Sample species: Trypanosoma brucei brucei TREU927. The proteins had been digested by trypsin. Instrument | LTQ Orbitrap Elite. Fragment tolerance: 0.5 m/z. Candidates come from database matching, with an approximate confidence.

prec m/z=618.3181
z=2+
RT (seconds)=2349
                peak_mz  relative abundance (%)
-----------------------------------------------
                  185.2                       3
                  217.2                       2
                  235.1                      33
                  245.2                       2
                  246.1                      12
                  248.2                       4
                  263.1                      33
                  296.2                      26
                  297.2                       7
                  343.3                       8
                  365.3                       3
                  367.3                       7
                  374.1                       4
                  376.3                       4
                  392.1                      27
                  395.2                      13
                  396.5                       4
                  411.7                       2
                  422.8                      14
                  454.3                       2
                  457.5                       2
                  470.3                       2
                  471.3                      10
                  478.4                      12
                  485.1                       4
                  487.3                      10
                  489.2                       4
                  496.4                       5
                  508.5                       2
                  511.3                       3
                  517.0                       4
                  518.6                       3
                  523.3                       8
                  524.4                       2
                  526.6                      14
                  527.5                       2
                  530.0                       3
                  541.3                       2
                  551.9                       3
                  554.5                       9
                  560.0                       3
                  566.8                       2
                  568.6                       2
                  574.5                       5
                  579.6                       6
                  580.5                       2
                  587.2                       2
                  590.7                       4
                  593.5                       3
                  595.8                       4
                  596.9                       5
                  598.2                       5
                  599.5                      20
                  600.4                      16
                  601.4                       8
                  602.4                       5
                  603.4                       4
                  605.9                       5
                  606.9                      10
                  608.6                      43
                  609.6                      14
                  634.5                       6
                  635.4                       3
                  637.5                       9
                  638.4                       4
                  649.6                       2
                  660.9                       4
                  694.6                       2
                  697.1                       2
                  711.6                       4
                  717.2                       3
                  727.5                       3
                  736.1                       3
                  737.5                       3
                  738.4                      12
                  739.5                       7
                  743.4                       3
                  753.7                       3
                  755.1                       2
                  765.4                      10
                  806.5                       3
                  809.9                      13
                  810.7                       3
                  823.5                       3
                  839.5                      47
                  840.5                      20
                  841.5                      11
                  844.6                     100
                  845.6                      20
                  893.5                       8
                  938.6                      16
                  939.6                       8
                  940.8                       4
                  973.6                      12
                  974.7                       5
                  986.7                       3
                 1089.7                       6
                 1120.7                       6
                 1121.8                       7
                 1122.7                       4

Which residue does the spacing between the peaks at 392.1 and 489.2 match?
A residue mass of 97.1, that of proline (P), matches the observed gap of 97.1.

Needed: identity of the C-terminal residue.
K = lysine.

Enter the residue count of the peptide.
Its length is 10 residues.

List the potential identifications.
1. DFEPLYQPVK | firm

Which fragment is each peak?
{"246.1": "y2", "343.3": "y3", "471.3": "y4", "634.5": "y5", "844.6": "y7", "422.8": "y7++", "973.6": "y8", "487.3": "y8++", "1120.7": "y9", "263.1": "b2", "392.1": "b3", "489.2": "b4", "765.4": "b6", "893.5": "b7", "1089.7": "b9", "454.3": "y4-NH3", "478.4": "y8-H2O++", "245.2": "b2-H2O", "374.1": "b3-H2O", "235.1": "a2", "635.4": "y5 isotope", "845.6": "y7 isotope", "974.7": "y8 isotope"}

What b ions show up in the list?
b2, b3, b4, b6, b7 and b9.